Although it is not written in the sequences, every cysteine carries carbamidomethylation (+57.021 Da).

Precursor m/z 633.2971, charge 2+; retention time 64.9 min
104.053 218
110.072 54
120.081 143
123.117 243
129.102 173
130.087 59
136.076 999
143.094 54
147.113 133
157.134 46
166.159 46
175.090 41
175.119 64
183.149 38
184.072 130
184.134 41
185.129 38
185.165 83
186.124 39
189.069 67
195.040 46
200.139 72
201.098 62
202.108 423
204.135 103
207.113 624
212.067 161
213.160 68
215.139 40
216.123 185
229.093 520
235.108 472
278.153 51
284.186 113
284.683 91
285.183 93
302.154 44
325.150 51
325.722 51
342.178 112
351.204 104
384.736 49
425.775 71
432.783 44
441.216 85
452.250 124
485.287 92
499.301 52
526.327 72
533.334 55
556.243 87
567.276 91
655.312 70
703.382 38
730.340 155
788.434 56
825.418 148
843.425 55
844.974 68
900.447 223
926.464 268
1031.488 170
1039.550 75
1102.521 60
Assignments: y1 +K at 147.113, y2 +G at 204.135, y3 +F at 351.204, y4 +T at 452.250, y5 +D at 567.276, y6 +Y at 730.340, y7 +L at 843.425, y8 +G at 900.447, y9 +M at 1031.488, y10 +A at 1102.521, b2 +YA at 235.108, y1-H2O at 129.102, y1-NH3 at 130.087, y2-H2O at 186.124, y7-H2O at 825.418, a2 at 207.113, int. MG at 189.069, int. MGL at 302.154, imm(M) at 104.053, imm(F) at 120.081, imm(Y) at 136.076
Plausible peptides: {"YAMGLYDTFGK": "secure"}
Chemical formula: C59H84N12O17S; Precursor error: -0.1 ppm; Backbone bonds with an ion: 10 of 10; Neutral mass: 1264.580 Da; Order taken from the database: none

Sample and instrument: Biological source: Ectocarpus siliculosus. Experimental condition: strain: Ec32; material: histones from isolated nuclei; extract: acid-extracted histones, SDS-PAGE gel band, protease digest. Peptides were produced with trypsin as the protease. These are HCD spectra acquired on Q Exactive HF-X.